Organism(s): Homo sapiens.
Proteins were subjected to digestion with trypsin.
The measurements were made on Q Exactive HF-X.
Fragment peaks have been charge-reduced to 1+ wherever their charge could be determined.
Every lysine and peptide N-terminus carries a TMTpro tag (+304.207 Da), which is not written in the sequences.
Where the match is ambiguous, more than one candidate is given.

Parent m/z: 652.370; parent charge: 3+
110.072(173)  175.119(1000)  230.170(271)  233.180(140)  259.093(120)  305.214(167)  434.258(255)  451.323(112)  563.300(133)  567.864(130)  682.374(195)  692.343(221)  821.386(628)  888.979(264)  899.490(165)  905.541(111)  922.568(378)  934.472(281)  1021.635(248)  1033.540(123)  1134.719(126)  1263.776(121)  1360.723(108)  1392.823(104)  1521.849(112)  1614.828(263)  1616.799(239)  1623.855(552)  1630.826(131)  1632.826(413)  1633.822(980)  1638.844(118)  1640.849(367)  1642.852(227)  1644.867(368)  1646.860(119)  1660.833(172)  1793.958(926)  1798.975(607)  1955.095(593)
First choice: EEEELVSLKDR [99%]
Modified residues: only the fixed ones; Calculated mass: 1954.0868 Da; From protein: Troponin T, cardiac muscle (TNNT2, P45379); Position in protein: 126-136; Species: Homo sapiens
Assignments: 175.119 -> y1 +R, 922.568 -> y5, 1021.635 -> y6 +V, 1134.719 -> y7 +L, 567.864 -> y7++, 1521.849 -> y10 +EEE, 434.258 -> b1 +E, 563.300 -> b2 +E, 692.343 -> b3 +E, 821.386 -> b4 +E, 934.472 -> b5 +L, 1033.540 -> b6 +V, 905.541 -> y5-NH3, 1955.095 -> parent, 305.214 -> intact tag